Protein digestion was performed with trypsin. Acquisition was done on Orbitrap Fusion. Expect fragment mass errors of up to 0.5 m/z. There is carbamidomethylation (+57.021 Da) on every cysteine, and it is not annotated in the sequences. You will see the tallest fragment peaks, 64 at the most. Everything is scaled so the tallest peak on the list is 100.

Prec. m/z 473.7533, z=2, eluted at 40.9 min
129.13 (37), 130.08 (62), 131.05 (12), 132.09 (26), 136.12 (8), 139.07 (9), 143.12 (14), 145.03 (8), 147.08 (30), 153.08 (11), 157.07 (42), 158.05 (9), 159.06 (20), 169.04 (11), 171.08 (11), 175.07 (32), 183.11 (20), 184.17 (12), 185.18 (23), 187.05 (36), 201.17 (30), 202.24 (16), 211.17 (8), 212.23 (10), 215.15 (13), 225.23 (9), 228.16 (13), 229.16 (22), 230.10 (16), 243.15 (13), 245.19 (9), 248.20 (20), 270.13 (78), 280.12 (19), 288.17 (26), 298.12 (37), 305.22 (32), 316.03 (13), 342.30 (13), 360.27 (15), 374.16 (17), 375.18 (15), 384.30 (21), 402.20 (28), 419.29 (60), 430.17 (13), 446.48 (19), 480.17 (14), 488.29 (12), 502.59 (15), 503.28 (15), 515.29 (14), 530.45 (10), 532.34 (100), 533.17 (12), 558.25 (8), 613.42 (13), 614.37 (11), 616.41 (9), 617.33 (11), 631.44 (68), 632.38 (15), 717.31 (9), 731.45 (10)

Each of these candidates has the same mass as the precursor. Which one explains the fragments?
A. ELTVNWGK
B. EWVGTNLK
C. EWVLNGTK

C fits best. Ion types: b and y; matched: 2 for A, 5 for B and 7 for C.

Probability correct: 99%
Annotation: y1-H2O 129.13 | y1-NH3 130.08 | y1 147.08 | imm(W) 159.06 | y2 248.20 | a2 or y3-NH3 288.17 | b2-H2O 298.12 | y3 305.22 | y4-NH3 402.20 | y4 419.29 | y5-NH3 515.29 | y5 532.34 | y5 iso1 533.17 | y6-H2O 613.42 | y6 631.44 | y6 iso1 632.38